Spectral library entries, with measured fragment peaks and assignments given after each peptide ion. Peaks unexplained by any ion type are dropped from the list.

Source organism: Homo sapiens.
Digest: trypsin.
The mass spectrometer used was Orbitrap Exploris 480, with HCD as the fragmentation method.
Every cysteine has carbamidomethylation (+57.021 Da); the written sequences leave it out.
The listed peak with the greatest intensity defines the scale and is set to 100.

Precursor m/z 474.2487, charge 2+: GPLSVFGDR
120.08|3 immonium F
127.09|43 a2
155.08|59 b2
175.12|8 y1
240.17|9 a3
250.16|4 b3-18
268.16|8 b3
327.20|5 a4
337.19|3 b4-18
347.17|7 y3
355.20|6 b4
436.74|3 y8-18^2
445.74|4 y8^2
465.24|5 p-18^2
477.21|3 y4-17
494.23|38 y4
593.30|33 y5
680.33|100 y6
793.41|36 y7
Certainty: 99%